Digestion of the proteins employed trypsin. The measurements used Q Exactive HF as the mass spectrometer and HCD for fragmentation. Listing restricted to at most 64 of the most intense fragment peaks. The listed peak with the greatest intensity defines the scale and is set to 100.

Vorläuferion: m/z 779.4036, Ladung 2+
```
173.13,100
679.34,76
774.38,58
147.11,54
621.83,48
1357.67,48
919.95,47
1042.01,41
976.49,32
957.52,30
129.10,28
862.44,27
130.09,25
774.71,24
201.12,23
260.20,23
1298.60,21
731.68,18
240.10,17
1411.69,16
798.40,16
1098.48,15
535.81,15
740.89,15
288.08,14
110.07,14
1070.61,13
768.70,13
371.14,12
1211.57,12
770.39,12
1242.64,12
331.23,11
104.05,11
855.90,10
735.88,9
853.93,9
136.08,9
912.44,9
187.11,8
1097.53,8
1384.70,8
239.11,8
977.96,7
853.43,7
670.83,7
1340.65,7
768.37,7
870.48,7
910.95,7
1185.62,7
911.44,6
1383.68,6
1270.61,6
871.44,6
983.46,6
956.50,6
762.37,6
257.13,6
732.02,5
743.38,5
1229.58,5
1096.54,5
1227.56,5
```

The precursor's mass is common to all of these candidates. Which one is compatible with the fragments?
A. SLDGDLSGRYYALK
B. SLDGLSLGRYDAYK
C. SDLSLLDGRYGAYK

It's A: SLDGDLSGRYYALK. The matched b and y ions number 17 for A, 10 for B and 6 for C.

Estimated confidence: very high
Ions assigned:
173.13	a_2
679.34	y_12(2+)
147.11	y_1
621.83	y_11(2+)
1357.67	y_12
957.52	y_8
129.10	y_1-H2O
130.09	y_1-NH3
201.12	b_2
260.20	y_2
1298.60	b_12
1411.69	b_13
535.81	y_9(2+)
288.08	internal DGD
1070.61	y_9
770.39	precursor-H2O(2+)
1242.64	y_11
331.23	y_3
735.88	y_13(2+)
136.08	immonium Y
1384.70	a_13 13C
670.83	y_12-NH3(2+)
1340.65	y_12-NH3
870.48	y_7
1185.62	y_10
1383.68	a_13
1270.61	a_12
1227.56	b_11